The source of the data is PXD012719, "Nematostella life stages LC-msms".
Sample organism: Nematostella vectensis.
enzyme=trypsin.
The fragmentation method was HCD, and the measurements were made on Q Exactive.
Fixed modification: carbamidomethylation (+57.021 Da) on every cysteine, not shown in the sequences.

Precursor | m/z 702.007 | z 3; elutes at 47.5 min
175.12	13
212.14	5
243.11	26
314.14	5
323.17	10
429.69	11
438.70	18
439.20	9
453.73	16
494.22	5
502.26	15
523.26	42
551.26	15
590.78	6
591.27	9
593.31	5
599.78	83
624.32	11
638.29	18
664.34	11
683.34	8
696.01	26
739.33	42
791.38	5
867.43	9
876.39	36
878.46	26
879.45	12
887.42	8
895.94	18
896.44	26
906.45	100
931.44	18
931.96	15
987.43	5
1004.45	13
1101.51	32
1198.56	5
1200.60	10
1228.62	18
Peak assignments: 175.12 = y1; 523.26 = y4; 638.29 = y5; 739.33 = y6; 876.39 = y7; 438.70 = y7 2+; 1004.45 = y8; 1101.51 = y9; 551.26 = y9 2+; 1198.56 = y10; 599.78 = y10 2+; 867.43 = y15 2+; 895.94 = y16 2+; 931.44 = y17 2+; 243.11 = b3; 314.14 = b4; 624.32 = b7; 906.45 = b10; 453.73 = b10 2+; 502.26 = b11 2+; 1228.62 = b13; 683.34 = b14 2+; 791.38 = b16 2+; 429.69 = y7-H2O 2+; 987.43 = y8-NH3; 494.22 = y8-NH3 2+; 590.78 = y10-H2O 2+; 591.27 = y10-NH3 2+; 887.42 = y16-NH3 2+; 878.46 = a10; 696.01 = precursor-H2O 3+; 323.17 = int. QPP; 896.44 = y16 2+ M+1
Top candidate: GGQAGPRPGQPPQHTDSFNR (prob. 99%)
Explained intensity: 91%; Bond coverage: 12 of 19; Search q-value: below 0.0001; Protein match: Protein transport protein SEC23 (NEMVEDRAFT_v1g187740, A7SB00); Residues: 213-232; Order taken from the database: G1-Q3, P6-R7, P8-Q10, S17-N19